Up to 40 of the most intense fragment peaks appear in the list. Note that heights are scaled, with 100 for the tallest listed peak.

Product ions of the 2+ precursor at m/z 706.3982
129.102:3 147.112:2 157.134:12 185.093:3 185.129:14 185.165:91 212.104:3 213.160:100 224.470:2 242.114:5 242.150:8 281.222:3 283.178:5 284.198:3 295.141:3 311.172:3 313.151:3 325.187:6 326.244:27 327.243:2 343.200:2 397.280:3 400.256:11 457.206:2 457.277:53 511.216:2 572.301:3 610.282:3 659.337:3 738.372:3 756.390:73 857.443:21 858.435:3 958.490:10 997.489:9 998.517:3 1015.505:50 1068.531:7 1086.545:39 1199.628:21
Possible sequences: {"LVLAGTTPSDGPGVK": "99%"}
Modifications: none; Chemical formula: C62H106N16O21; Error: +7.1 ppm; Share of listed intensity explained: 93%; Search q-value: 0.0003; Stretches of unproven order: L1-V2, P12-V14
Annotated peaks: 147.112 y1 | 400.256 y4 | 457.277 y5 | 572.301 y6 | 659.337 y7 | 756.390 y8 | 857.443 y9 | 958.490 y10 | 1015.505 y11 | 1086.545 y12 | 1199.628 y13 | 213.160 b2 | 326.244 b3 | 397.280 b4 | 129.102 y1-18 | 738.372 y8-18 | 997.489 y11-18 | 1068.531 y12-18 | 185.165 a2 | 157.134 int. LA-28 | 185.093 int. PS | 185.129 int. LA | 212.104 int. GPG | 242.150 int. LAG | 284.198 int. VLA | 311.172 int. GPGV | 343.200 int. LAGT | 511.216 int. PSDGPG

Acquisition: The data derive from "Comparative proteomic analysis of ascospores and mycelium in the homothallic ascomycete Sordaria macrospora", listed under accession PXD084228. Species: Sordaria macrospora. Sample conditions: genotype: wild type; medium: SWG medium. Protein digestion was performed with trypsin. How were the spectra acquired? On Q Exactive HF, using HCD.